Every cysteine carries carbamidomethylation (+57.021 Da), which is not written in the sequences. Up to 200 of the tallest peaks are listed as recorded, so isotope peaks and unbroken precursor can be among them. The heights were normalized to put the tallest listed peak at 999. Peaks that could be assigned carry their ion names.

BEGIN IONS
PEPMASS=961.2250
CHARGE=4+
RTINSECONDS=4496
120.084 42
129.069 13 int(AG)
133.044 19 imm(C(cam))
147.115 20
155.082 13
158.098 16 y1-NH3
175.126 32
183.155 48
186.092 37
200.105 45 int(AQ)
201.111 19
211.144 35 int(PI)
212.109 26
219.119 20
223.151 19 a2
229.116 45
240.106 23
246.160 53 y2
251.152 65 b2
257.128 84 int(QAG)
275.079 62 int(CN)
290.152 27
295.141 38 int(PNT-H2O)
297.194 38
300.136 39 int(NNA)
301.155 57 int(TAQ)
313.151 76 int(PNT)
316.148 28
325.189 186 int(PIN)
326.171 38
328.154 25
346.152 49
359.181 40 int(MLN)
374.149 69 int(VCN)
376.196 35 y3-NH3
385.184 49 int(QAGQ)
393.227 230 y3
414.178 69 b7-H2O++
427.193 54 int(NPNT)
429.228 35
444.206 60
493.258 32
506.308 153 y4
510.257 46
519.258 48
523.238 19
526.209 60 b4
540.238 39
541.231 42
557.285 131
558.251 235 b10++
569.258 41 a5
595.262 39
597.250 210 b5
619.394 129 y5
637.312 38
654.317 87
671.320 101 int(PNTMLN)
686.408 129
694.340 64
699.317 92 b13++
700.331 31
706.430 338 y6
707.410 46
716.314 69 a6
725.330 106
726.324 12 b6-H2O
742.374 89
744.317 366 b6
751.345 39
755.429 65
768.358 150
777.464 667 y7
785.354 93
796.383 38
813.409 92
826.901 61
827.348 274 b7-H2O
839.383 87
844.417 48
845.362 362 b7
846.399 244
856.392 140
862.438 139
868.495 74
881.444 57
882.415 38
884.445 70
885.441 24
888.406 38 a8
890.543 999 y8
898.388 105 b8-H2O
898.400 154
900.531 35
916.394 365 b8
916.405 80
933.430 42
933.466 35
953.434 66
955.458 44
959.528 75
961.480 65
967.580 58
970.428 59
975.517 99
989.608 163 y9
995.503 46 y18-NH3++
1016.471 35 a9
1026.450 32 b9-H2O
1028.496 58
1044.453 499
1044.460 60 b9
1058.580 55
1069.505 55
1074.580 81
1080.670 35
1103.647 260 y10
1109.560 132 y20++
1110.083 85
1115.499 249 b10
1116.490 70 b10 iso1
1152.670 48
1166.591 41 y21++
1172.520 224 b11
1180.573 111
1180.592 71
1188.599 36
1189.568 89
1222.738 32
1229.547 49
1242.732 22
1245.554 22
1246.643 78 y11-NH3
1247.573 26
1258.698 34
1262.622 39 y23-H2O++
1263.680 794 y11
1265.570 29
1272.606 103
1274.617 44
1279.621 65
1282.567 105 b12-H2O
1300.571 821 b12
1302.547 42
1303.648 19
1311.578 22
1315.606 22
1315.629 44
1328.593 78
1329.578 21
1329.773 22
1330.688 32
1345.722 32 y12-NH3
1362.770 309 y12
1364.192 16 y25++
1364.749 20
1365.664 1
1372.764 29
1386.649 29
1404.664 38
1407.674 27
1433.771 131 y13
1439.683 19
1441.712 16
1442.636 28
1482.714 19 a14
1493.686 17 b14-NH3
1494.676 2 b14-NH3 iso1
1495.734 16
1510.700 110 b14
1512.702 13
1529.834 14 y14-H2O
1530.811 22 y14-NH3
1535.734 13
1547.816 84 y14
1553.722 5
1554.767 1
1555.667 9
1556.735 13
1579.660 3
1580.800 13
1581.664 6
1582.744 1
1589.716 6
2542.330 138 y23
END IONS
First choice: HLCDAFTAQAGQPINPNTMLNNAVCNVIASLIFAR
Confidence: 0.99
Backbone bonds with an ion: 26 of 34 | Observed mass: 3840.871 Da | Stretches of unproven order: H1-L2, C3-D4, P16-N21, A34-R35

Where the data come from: Digestion protease: trypsin.